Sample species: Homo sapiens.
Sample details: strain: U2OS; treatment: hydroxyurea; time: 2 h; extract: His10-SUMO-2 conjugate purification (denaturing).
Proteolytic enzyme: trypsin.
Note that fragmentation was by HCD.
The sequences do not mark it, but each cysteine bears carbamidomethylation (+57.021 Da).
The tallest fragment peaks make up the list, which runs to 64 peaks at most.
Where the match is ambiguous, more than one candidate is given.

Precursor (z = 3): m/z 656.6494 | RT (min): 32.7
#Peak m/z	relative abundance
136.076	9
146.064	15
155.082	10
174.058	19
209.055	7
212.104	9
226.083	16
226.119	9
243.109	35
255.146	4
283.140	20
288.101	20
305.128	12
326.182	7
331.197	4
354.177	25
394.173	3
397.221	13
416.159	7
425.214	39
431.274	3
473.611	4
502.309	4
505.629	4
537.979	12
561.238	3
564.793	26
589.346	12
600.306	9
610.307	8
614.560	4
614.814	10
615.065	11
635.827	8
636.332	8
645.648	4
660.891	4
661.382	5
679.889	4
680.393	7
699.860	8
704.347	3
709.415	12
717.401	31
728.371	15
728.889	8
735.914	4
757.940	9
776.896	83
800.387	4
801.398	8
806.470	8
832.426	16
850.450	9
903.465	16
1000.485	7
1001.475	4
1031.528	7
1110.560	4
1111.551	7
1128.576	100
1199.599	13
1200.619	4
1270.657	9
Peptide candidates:
  [Acetyl]-MNQPGGAAAPQADGASAAGRK, confident, 99%
Mods: acetylation on the N-terminus
Molecular formula: C79H130N28O29S
Mass error: -0.8 ppm
Explained intensity: 71%
Source protein: Zinc finger protein 618 (ZNF618, Q5T7W0)
Residues: 1-21
Stretches of unproven order: G6-A7, G14-A15, A18-K21
Fragment assignments: 146.064 = a1, 155.082 = internal PG, 174.058 = b1, 212.104 = internal PGG, 226.119 = internal QP, 243.109 = internal NQ, 283.140 = internal QPG, 288.101 = b2, 354.177 = internal PGGAA, 416.159 = b3, 425.214 = internal PGGAAA, 431.274 = y4, 502.309 = y5, 564.793 = y12^2, 589.346 = y6, 600.306 = y13^2, 635.827 = y14^2, 636.332 = y14^2 isotope, 699.860 = y16^2, 717.401 = y8, 728.371 = y17^2, 776.896 = y18^2, 832.426 = y9, 903.465 = y10, 1031.528 = y11, 1110.560 = y12-H2O, 1111.551 = y12-NH3, 1128.576 = y12, 1199.599 = y13, 1270.657 = y14